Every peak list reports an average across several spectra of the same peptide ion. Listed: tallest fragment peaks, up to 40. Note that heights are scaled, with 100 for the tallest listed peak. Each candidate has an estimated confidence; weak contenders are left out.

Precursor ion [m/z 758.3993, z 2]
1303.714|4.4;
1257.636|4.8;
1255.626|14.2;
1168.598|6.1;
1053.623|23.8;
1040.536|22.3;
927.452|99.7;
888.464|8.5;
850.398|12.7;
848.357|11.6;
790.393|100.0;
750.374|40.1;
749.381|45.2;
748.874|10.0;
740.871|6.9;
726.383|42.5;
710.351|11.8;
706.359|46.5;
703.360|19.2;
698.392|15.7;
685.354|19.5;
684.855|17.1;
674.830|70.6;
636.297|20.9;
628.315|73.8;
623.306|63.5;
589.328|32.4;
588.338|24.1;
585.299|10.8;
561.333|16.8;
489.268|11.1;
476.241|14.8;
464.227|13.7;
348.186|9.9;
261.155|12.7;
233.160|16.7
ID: FLSQLHSDVSNLR
P(correct): 0.99
Molecular formula: C66H106N20O21 | Monoisotopic mass: 1514.7841 Da | Bond coverage: 9 of 12 | Protein match: Bifunctional aspartokinase/homoserine dehydrogenase 2, chloroplastic (AKHSDH2, P49080) | Species: Zea mays | Stretches of unproven order: S10-R13
Ions assigned:
- a(2), 233.160
- b(2), 261.155
- b(3), 348.186
- y(8)²⁺, 464.227
- b(4), 476.241
- y(4), 489.268
- a(5), 561.333
- y(5), 588.338
- b(5), 589.328
- y(11)²⁺, 628.315
- y(12)²⁺, 684.855
- y(6)-H2O, 685.354
- a(6), 698.392
- y(6), 703.360
- b(6), 726.383
- parent-H2O²⁺, 749.381
- y(7), 790.393
- y(8), 927.452
- y(9), 1040.536
- y(10), 1168.598
- y(11), 1255.626

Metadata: Species: Zea mays. Precursors were fragmented using CID.